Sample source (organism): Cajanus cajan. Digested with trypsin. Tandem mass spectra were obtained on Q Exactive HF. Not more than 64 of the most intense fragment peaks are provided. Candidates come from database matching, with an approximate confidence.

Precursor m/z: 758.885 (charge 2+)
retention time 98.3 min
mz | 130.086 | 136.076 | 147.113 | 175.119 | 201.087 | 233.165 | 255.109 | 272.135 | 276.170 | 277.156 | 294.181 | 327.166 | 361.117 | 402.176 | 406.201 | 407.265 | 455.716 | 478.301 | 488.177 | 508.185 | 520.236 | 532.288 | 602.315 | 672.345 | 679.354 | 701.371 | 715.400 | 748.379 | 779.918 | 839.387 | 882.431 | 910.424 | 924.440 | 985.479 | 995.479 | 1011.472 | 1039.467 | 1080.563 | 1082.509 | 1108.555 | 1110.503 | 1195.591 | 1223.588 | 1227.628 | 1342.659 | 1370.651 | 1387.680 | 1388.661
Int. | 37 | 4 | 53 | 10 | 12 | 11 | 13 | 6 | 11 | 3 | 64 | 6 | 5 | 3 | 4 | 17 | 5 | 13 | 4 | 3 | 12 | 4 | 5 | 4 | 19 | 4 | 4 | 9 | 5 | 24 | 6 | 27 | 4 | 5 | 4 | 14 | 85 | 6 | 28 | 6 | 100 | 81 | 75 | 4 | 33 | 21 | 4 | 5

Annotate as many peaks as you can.
130.09 = y(1)-NH3; 147.11 = y(1); 201.09 = int(AE); 255.11 = b(2)-NH3; 272.14 = b(2); 276.17 = y(2)-H2O; 277.16 = y(2)-NH3; 294.18 = y(2); 361.12 = int(C(cam)AE); 402.18 = b(3)-NH3; 407.27 = y(3); 455.72 = b(7)^2+; 478.30 = y(4); 508.19 = int(FC(cam)AE); 520.24 = b(8)^2+; 532.29 = b(4); 679.35 = b(5); 701.37 = y(11)^2+; 839.39 = b(6); 882.43 = a(7); 910.42 = b(7); 985.48 = y(8); 1011.47 = a(8); 1039.47 = b(8); 1080.56 = y(9)-H2O; 1082.51 = a(9); 1110.50 = b(9); 1195.59 = a(10); 1223.59 = b(10); 1227.63 = y(10)-H2O; 1342.66 = a(11); 1370.65 = b(11)

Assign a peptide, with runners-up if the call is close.
DRFLFC(cam)AEALFK (0.99)

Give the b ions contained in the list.
b2, b4, b5, b6, b7, b8, b9, b10 and b11.

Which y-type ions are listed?
y1, y2, y3, y4, y8 and y11.